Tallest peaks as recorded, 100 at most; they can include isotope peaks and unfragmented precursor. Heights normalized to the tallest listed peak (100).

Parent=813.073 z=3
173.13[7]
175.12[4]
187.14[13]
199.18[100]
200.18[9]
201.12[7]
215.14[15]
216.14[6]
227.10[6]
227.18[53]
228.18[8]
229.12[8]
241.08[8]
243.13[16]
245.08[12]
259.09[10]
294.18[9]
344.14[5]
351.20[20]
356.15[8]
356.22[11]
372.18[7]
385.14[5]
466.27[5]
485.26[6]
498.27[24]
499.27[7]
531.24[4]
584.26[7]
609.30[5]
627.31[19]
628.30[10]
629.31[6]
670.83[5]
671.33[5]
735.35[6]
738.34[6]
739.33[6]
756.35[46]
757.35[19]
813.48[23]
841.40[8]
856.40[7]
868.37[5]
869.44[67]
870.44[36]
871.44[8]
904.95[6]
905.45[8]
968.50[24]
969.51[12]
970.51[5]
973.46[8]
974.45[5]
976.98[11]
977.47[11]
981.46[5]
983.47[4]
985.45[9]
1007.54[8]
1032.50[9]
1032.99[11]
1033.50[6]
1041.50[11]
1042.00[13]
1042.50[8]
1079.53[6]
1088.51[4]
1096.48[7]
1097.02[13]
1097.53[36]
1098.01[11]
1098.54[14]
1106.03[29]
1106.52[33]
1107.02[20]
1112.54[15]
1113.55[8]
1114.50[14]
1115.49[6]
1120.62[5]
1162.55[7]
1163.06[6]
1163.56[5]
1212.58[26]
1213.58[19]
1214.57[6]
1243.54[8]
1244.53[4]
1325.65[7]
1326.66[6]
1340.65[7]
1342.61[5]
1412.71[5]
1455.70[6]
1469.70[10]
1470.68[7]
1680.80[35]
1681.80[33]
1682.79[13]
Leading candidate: LLEEGSKPEEIDEVLEEFGFK
Confidence: very high
Modified residues: none | Chemical formula: C110H169N23O39 | Monoisotopic mass: 2436.1948 Da | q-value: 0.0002 | From protein: Peroxisomal bifunctional enzyme (EHHADH, A0AAA9SND8) | Residues: 495-515 | Specificity: one end was not made by the enzyme
Fragment annotation: a2 (199.18), y7 (869.44), b2 (227.18), y6 (756.35), y7 iso1 (870.44), y14 (1680.80), y19^2 iso1 (1106.52), y14 iso1 (1681.80), y19^2 (1106.03), y10 (1212.58), y4 (498.27), y8 (968.50), y19^2 iso2 (1107.02), y3 (351.20), y5 (627.31), y10 iso1 (1213.58), int. LE (243.13), b10 (1112.54), int. LE-CO (215.14), y18^2 iso1 (1042.00), y19-H2O^2 (1097.02), int. DE (245.08), y8 iso1 (969.51), y17^2 (976.98), y17^2 iso1 (977.47), y18-H2O^2 iso1 (1032.99), y18^2 (1041.50), b3 (356.22), int. EE (259.09), b13 (1469.70), y18-H2O^2 (1032.50), y2 (294.18), a2 iso1 (200.18), b2 iso1 (228.18), b10 iso1 (1113.55), y7 iso2 (871.44), y15^2 iso1 (905.45), int. EE-H2O (241.08), int. PEE (356.15), y18^2 iso2 (1042.50), int. ID (229.12), y4 iso1 (499.27), int. PEEID (584.26), y11 (1325.65), b12 (1340.65), y20^2 (1162.55), int. LEE (372.18), int. ID-CO (201.12), y15^2 (904.95), int. SK (216.14), b4 (485.26), y11 iso1 (1326.66), y20^2 iso1 (1163.06), b13^2 (735.35), y10 iso2 (1214.57), y6-NH3 (739.33), y9-H2O (1079.53), y18-H2O^2 iso2 (1033.50), int. PE (227.10), y6-H2O (738.34), y20^2 iso2 (1163.56), y5-H2O (609.30), int. DEV (344.14), b12^2 (670.83), b12^2 iso1 (671.33), y8 iso2 (970.51)

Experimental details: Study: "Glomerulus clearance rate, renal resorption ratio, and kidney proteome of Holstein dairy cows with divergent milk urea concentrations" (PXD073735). The material is from Bos taurus. Sample conditions: strain: German Holstein; material: kidney cortex and medulla; medium: total mixed ration, 15% crude protein. The protein sample was treated with trypsin for digestion. Mass spectrometer used: Q Exactive HF.